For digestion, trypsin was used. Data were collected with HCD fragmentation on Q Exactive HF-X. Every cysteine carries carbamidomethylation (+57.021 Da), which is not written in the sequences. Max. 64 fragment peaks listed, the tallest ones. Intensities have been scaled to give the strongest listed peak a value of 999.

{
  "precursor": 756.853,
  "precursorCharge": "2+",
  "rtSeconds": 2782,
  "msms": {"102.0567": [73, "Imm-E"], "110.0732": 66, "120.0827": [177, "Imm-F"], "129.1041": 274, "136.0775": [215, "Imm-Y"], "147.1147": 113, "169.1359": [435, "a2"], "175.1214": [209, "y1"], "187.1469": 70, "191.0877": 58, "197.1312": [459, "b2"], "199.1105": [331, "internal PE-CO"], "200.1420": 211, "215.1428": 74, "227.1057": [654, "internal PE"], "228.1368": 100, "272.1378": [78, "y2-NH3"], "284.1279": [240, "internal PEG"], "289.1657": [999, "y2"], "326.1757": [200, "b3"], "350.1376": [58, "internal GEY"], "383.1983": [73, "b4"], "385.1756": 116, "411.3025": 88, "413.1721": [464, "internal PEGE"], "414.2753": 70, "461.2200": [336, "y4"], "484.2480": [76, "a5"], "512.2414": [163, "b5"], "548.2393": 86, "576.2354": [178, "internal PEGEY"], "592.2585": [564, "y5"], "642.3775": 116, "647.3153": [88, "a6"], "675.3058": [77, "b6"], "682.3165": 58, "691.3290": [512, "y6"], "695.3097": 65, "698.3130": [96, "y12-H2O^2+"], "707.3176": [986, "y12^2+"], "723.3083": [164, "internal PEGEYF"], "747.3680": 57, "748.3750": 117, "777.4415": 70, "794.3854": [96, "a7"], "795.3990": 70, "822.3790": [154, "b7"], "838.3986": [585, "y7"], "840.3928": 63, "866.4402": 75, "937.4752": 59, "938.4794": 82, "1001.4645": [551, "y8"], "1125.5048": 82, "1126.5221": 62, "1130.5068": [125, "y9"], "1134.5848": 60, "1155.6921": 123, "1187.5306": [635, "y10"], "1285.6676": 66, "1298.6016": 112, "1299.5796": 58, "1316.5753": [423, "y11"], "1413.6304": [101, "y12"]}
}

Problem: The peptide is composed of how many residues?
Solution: 13 residues long.

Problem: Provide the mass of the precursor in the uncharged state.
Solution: 1511.691 Da. Working: subtract the proton mass 1.00728 from the m/z, then multiply by 2.

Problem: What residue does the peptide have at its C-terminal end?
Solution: Arginine [R].

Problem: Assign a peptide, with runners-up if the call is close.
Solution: VPEGEYFVMGDNR (very strong)

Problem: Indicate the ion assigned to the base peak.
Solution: The m/z 289.1657 peak is y2, meaning the last 2 residues (NR), charge 1+.

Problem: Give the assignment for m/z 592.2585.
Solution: It is y5 at m/z 592.2585: the last 5 residues (MGDNR), charge 1+.

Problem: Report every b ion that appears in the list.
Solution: b2, b3, b4, b5, b6 and b7.